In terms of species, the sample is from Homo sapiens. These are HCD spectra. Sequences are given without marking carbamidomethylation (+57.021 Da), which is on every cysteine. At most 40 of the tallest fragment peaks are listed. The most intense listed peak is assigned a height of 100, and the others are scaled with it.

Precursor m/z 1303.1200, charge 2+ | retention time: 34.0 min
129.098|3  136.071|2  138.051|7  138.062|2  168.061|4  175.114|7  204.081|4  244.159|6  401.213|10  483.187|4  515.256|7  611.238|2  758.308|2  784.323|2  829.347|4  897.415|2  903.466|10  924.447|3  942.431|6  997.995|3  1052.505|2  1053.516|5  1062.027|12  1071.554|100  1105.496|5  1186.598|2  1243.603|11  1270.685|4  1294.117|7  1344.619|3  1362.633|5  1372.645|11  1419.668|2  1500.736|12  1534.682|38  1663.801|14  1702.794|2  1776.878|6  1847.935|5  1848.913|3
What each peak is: 1071.554 y9 | 1534.682 b13 | 1663.801 y14 | 1062.027 y18^2 | 1500.736 y13 | 1372.645 y12 | 1243.603 y11 | 903.466 y7 | 401.213 y3 | 1294.117 precursor-H2O^2 | 515.256 y4 | 1776.878 y15 | 942.431 b8 | 1847.935 y16 | 1053.516 y18-NH3^2 | 1362.633 b11 | 1105.496 b9 | 483.187 b4 | 829.347 b7 | 997.995 y17^2 | 1344.619 b11-H2O | 758.308 b6 | 611.238 b5
Proposed sequence: YGFDQFALYKEGDPAPYKNPER, secure
Chemical formula: C121H169N29O36 | Calculated monoisotopic mass: 2604.2285 Da | Matched intensity: 83% | From protein: Platelet glycoprotein VI (GP6, Q9HCN6) | Location: 138-159 | Measured neutral mass: 2604.225 Da | Stretches of unproven order: Y1-D4, G12-D13, P14-A15, P16-K18, P20-R22